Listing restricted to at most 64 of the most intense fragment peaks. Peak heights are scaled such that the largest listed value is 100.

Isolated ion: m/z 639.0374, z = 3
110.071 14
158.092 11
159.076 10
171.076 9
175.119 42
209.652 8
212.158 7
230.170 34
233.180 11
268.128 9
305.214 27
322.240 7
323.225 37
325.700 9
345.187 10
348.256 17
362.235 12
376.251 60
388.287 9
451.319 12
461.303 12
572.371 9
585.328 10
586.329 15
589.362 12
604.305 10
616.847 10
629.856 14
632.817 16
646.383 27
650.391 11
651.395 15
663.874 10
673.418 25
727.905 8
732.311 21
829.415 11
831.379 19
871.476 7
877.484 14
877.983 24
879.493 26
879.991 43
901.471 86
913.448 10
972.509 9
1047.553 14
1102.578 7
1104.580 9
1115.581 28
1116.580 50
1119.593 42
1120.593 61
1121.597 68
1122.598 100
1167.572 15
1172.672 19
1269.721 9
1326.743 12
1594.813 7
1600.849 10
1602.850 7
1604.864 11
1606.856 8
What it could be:
1. [+304.2071]-GVQGPP[+15.9949]GPAGK[+304.2071]P[+15.9949]GR, 0.60
2. [+304.2071]-GVQGPPGP[+15.9949]AGK[+304.2071]P[+15.9949]GR, 0.05
Localization is not certain.
Observed mass: 1914.090 Da
Peak assignments (best match):
  158.092 y1-NH3
  175.119 y1
  268.128 int(GPP[+15.9949])
  305.214 tag ion
  345.187 y3
  362.235 b1
  461.303 b2
  589.362 b3
  646.383 b4
  663.874 y11^2
  727.905 y12^2
  1121.597 b10-NH3
  1172.672 y9
  1269.721 y10
  1326.743 y11

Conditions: The sample analysed here came from Homo sapiens. enzyme=trypsin. Measured on Orbitrap Exploris 480 (HCD).